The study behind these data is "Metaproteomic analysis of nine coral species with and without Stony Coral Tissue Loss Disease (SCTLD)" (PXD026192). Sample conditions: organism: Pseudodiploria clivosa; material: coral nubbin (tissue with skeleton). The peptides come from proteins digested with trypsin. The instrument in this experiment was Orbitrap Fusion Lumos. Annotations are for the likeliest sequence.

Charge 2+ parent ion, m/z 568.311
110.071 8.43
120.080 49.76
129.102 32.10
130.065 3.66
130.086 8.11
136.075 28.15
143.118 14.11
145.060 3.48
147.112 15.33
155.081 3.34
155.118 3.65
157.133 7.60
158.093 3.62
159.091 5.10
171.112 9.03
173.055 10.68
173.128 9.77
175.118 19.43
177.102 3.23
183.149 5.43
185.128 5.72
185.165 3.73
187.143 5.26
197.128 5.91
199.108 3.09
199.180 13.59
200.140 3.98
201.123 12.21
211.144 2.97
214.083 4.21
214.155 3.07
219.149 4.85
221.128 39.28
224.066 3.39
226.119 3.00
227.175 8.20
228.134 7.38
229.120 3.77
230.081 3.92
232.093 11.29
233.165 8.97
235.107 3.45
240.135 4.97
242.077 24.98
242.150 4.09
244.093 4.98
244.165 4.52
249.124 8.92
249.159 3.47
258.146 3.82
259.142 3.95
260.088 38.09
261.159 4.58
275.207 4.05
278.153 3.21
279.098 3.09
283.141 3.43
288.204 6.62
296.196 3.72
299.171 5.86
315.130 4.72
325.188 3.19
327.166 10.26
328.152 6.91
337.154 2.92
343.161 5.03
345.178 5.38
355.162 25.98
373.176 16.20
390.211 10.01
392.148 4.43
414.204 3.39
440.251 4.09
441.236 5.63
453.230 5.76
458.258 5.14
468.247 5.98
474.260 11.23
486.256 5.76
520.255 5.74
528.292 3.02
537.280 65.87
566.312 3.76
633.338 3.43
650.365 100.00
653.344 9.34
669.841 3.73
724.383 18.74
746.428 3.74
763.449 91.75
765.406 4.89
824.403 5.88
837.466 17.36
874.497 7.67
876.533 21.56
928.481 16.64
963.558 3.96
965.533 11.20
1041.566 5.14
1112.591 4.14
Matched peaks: y1 at 175.118; y3 at 390.211; y4 at 537.280; y5 at 650.365; y6 at 763.449; y7 at 876.533; y8 at 963.558; b2 at 173.055; b3 at 260.088; b4 at 373.176; b5 at 486.256; y1-NH3 at 158.093; y2-NH3 at 259.142; y4-NH3 at 520.255; y5-NH3 at 633.338; y6-NH3 at 746.428; b3-H2O at 242.077; b4-H2O at 355.162; b5-H2O at 468.247; a2 at 145.060; a3 at 232.093; a4 at 345.178; internal SL-CO at 173.128; internal LL-CO at 199.180; internal SL at 201.123; internal LL at 227.175; internal LF-CO at 233.165; internal GSL-H2O at 240.135; internal GSL at 258.146; internal LF at 261.159; imm F at 120.080
Candidate peptides: {"DGSLLLFNTR": "firm, 99%"}
Mods: none
Matched intensity: 55%
Bonds covered: 7 of 9
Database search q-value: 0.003
Neutral mass: 1134.607 Da